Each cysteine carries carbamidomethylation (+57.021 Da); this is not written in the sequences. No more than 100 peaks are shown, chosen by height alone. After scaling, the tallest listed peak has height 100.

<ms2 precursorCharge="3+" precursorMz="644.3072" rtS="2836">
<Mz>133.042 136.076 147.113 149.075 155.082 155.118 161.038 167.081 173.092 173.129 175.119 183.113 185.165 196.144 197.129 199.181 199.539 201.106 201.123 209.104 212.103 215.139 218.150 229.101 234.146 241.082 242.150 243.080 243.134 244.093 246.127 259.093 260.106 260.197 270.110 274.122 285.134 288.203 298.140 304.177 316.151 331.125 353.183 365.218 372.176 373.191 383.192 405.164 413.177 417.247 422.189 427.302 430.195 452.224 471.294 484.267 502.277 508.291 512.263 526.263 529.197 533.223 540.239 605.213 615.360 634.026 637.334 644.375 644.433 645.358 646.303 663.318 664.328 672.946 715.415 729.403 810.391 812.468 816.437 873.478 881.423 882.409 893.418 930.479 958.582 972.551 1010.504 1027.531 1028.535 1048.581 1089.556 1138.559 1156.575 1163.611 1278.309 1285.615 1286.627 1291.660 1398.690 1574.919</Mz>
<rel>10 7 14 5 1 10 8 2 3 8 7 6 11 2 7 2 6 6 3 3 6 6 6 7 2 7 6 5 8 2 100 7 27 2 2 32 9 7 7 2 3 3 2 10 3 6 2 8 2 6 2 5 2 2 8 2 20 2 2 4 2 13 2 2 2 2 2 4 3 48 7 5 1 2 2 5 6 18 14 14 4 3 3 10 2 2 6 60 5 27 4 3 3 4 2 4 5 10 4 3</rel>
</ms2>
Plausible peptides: {"CIMQIEEPNSNIHFAK": "99%"}
Mods: only the fixed ones
Monoisotopic mass: 1929.9077 Da
Mass error: -4.1 ppm
Bonds covered: 14 of 15
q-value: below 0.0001
Protein: Fibrillin-2-like (A0A3Q0KBG5)
Neutral mass: 1929.900 Da
Order taken from the database: C1-I2
Peak labels:
133.042 → a1
147.113 → y1
183.113 → y3++
201.123 → y2-NH3
212.103 → internal PN
215.139 → internal IE-CO
218.150 → y2
241.082 → internal EE-H2O
242.150 → internal QI
243.134 → internal IE
246.127 → a2
259.093 → internal EE
260.106 → internal MQ
274.122 → b2
285.134 → internal HF
365.218 → y3
372.176 → internal IEE
373.191 → internal IMQ
405.164 → b3
413.177 → internal PNSN
452.224 → internal SNIH
484.267 → y4-H2O
502.277 → y4
512.263 → internal NIHF
526.263 → internal PNSNI
533.223 → b4
615.360 → y5
646.303 → b5
663.318 → internal PNSNIH
729.403 → y6
816.437 → y7
930.479 → y8
1010.504 → y9-NH3
1027.531 → y9
1028.535 → y9 isotope
1138.559 → y10-H2O
1156.575 → y10
1285.615 → y11
1286.627 → y11 isotope
1398.690 → y12

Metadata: The sample under study is from Schistosoma mansoni. Recorded for this sample: material: esophageal fragment; time: adult, 45 days after mouse infection. Proteins were digested with trypsin.